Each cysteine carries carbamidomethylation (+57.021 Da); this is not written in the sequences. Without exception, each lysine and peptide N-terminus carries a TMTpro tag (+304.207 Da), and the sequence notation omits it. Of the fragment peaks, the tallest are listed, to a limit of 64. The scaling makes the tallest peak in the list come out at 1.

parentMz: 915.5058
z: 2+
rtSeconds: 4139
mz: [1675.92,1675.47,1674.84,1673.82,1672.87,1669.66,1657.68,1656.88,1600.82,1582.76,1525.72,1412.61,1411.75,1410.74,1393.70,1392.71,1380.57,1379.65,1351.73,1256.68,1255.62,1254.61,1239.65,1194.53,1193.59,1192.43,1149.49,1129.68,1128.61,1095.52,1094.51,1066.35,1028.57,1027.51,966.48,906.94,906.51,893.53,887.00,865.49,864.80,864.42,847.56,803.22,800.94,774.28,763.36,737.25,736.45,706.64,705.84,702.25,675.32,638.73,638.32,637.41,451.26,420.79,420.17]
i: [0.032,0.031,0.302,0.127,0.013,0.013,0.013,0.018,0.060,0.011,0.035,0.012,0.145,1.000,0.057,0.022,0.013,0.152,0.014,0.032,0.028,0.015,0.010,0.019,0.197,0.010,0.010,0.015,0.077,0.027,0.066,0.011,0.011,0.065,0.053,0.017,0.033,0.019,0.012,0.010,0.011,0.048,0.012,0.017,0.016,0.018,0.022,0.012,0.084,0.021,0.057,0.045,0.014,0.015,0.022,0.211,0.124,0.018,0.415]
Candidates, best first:
  DPGQTYQVWK (very high, 99%)
PTMs: only the fixed ones
Chemical formula: C72[13C]14H130N16[15N]4O23
Mass error: +0.1 ppm
Explained intensity: 75%
Backbone bonds with an ion: 8 of 9
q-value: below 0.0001
Order not shown by the fragments: P2-G3
Assignments:
- b1, 420.17
- y1, 451.26
- y2, 637.41
- y2 13C, 638.32
- b4, 702.25
- y9(2+), 705.84
- y3, 736.45
- y4, 864.42
- precursor-H2O(2+), 906.51
- b6, 966.48
- y5, 1027.51
- y5 13C, 1028.57
- b7, 1094.51
- b7 13C, 1095.52
- y6, 1128.61
- y6 13C, 1129.68
- b8, 1193.59
- b8 13C, 1194.53
- y7, 1256.68
- b9, 1379.65
- b9 13C, 1380.57
- y9-H2O, 1392.71
- y9-NH3, 1393.70
- y9, 1410.74
- y9 13C, 1411.75

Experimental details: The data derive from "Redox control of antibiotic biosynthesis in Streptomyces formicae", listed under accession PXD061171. Sample organism: Streptomyces formicae. The proteins underwent trypsin digestion. The instrument in this experiment was Orbitrap Eclipse; ions were fragmented by CID. MS2 resolution: low (0.5 m/z tolerance).